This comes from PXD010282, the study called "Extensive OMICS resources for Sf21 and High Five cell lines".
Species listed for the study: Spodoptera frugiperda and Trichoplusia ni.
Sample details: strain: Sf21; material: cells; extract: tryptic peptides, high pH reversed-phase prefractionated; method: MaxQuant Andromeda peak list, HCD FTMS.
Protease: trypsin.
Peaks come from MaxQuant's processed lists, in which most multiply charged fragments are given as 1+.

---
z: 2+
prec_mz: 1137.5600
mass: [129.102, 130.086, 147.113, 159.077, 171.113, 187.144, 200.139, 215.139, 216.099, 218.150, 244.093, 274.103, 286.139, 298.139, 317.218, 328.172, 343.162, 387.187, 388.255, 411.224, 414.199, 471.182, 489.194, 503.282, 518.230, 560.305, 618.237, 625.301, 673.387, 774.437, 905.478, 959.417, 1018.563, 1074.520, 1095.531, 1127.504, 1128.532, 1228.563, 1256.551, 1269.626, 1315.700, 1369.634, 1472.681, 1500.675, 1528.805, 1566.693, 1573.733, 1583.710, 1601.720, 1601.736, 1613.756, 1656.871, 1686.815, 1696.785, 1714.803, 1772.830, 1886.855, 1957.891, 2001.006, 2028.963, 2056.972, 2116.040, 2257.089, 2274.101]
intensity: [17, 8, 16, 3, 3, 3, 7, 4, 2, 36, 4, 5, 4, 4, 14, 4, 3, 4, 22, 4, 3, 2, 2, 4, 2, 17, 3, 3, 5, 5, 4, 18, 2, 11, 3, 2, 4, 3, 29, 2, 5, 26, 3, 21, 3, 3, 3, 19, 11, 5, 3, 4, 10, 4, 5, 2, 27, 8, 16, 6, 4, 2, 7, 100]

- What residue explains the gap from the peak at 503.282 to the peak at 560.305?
  A gap of 57.023 fits glycine (G), residue mass 57.021.

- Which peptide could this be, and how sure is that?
  * SADSQEQGRPAEIMTIGDAVAK | 0.99

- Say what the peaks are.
  129.102	y1-18
130.086	y1-17
147.113	y1
159.077	b2
171.113	internal IG
187.144	internal TI-28
200.139	y2-18
215.139	internal TI
216.099	internal SQ
218.150	y2
244.093	internal GDA
274.103	b3
286.139	internal IGD
298.139	internal PAE
317.218	y3
343.162	internal GDAV
387.187	internal TIGD
388.255	y4
411.224	internal PAEI
471.182	b5-18
489.194	b5
503.282	y5
560.305	y6
618.237	b6
673.387	y7
774.437	y8
905.478	y9
959.417	b9
1018.563	y10
1127.504	b11
1228.563	a12
1256.551	b12
1315.700	y13
1369.634	b13
1472.681	a14
1500.675	b14
1528.805	y15
1573.733	a15
1583.710	b15-18
1601.720	b15
1656.871	y16
1686.815	a16
1696.785	b16-18
1714.803	b16
1886.855	b18
1957.891	b19
2001.006	y19
2028.963	a20
2056.972	b20
2116.040	y20
2274.101	p

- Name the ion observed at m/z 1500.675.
  The m/z 1500.675 peak is b14, meaning the first 14 residues (SADSQEQGRPAEIM), charge 1+.

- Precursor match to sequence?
  The calculated value is m/z 1137.5552, and the resulting error is +4.3 ppm.

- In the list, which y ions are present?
  y1, y2, y3, y4, y5, y6, y7, y8, y9, y10, y13, y15, y16, y19 and y20.